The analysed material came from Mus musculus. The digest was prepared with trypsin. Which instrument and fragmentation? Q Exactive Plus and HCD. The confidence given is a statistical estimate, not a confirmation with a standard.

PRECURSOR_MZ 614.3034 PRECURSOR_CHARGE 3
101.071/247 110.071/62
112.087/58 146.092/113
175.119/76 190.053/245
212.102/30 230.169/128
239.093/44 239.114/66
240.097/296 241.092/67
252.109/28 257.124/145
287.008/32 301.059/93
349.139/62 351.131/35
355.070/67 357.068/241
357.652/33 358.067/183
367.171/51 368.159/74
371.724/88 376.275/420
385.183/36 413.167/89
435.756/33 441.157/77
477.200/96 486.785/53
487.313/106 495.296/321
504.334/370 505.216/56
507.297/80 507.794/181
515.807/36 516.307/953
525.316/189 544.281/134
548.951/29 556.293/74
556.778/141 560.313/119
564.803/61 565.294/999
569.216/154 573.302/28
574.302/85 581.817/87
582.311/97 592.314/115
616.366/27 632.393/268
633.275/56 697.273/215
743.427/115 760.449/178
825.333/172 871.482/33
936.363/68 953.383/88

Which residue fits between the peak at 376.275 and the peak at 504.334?
Gap 128.059: glutamine (Q), residue mass 128.059.

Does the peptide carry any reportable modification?
Yes. To be listed: acetylation on the N-terminus, oxidation on M1 and a TMT 6/10/11-plex tag on K12.

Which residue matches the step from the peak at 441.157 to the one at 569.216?
The interval measures 128.059 and matches glutamine (Q), residue mass 128.059.

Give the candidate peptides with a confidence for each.
(ac)-M(ox)NHQQQQQQQQK(tmt), very strong, 99%

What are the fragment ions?
376.28 y1+ | 504.33 y2+ | 632.39 y3+ | 760.45 y4+ | 190.05 b1+ | 441.16 b3+ | 569.22 b4+ | 697.27 b5+ | 349.14 b5++ | 825.33 b6+ | 413.17 b6++ | 953.38 b7+ | 477.20 b7++ | 487.31 y2-NH3+ | 743.43 y4-NH3+ | 871.48 y5-NH3+ | 240.10 b2-CH4SO+ | 505.22 b4-CH4SO+ | 633.28 b5-CH4SO+ | 936.36 b7-NH3+ | 385.18 int(QQQ) | 101.07 imm. Q | 110.07 imm. H | 230.17 cleaved tag

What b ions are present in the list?
b1, b3, b4, b5, b6 and b7.

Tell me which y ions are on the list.
y1, y2, y3 and y4.

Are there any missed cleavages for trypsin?
Missed sites: 0.

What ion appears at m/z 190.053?
m/z 190.053 is identified as b1+, representing the first residue (M), charge 1+.